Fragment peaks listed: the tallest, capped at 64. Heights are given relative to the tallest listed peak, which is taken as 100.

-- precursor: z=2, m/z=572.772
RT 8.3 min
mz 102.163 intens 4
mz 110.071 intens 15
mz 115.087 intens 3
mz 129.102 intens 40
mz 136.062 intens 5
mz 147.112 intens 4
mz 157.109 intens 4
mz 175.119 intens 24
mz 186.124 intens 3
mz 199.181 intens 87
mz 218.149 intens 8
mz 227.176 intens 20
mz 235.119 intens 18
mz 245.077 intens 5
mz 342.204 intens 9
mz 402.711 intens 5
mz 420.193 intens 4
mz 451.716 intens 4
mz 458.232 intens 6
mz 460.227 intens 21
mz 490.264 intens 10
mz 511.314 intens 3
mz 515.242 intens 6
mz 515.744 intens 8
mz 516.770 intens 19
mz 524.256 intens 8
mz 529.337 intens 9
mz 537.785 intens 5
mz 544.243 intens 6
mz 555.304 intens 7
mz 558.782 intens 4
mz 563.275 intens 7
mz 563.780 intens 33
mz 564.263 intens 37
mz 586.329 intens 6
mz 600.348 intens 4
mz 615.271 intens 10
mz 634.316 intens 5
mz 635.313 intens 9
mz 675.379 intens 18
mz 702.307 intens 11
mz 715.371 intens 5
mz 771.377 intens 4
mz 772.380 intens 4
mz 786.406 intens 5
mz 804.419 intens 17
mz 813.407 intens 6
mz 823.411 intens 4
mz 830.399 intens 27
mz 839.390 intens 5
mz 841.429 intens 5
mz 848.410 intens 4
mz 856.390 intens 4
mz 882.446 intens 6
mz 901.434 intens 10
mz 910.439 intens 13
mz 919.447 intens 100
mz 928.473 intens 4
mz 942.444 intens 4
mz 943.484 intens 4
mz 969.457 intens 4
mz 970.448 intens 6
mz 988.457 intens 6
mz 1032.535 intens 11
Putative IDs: not identified

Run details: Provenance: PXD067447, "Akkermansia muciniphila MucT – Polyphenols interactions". Material from Akkermansia muciniphila ATCC BAA-835 was analysed. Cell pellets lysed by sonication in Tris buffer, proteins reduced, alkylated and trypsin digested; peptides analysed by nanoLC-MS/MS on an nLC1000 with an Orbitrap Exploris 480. For digestion, trypsin was used. The measurements used Orbitrap Exploris 480 as the mass spectrometer and HCD for fragmentation.